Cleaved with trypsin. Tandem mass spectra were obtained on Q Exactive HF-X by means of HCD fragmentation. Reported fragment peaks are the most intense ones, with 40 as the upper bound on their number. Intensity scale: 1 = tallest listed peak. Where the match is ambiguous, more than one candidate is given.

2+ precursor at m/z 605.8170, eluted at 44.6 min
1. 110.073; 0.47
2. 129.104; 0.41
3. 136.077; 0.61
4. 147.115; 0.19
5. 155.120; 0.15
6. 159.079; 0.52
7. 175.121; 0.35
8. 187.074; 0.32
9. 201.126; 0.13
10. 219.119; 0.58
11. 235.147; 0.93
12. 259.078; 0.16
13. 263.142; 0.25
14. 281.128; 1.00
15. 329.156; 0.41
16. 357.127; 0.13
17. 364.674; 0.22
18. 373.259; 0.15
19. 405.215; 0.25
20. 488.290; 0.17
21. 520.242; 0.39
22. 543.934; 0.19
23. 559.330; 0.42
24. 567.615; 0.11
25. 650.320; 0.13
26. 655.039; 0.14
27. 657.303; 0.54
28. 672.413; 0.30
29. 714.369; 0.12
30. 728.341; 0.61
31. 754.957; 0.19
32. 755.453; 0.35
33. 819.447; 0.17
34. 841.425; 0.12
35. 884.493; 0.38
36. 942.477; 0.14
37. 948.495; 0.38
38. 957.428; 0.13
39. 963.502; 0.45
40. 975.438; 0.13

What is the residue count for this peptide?
Number of residues: 10.

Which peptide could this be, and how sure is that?
1) YVEM[Oxidation]IADVVR 0.99

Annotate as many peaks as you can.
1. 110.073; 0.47 [?]
2. 129.104; 0.41 [?]
3. 136.077; 0.61 [imm Y]
4. 147.115; 0.19 [?]
5. 155.120; 0.15 [?]
6. 159.079; 0.52 [?]
7. 175.121; 0.35 [y1]
8. 187.074; 0.32 [?]
9. 201.126; 0.13 [?]
10. 219.119; 0.58 [?]
11. 235.147; 0.93 [a2]
12. 259.078; 0.16 [?]
13. 263.142; 0.25 [b2]
14. 281.128; 1.00 [?]
15. 329.156; 0.41 [?]
16. 357.127; 0.13 [?]
17. 364.674; 0.22 [?]
18. 373.259; 0.15 [y3]
19. 405.215; 0.25 [?]
20. 488.290; 0.17 [y4]
21. 520.242; 0.39 [?]
22. 543.934; 0.19 [?]
23. 559.330; 0.42 [y5]
24. 567.615; 0.11 [?]
25. 650.320; 0.13 [?]
26. 655.039; 0.14 [?]
27. 657.303; 0.54 [?]
28. 672.413; 0.30 [y6]
29. 714.369; 0.12 [?]
30. 728.341; 0.61 [?]
31. 754.957; 0.19 [?]
32. 755.453; 0.35 [y7-CH4SO]
33. 819.447; 0.17 [y7]
34. 841.425; 0.12 [?]
35. 884.493; 0.38 [y8-CH4SO]
36. 942.477; 0.14 [?]
37. 948.495; 0.38 [y8]
38. 957.428; 0.13 [?]
39. 963.502; 0.45 [?]
40. 975.438; 0.13 [?]

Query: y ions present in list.
y1, y3, y4, y5, y6, y7 and y8.

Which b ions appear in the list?
b2.

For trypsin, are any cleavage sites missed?
None were missed.

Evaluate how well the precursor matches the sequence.
Using the theoretical m/z of 605.8105, one obtains an error of +10.8 ppm.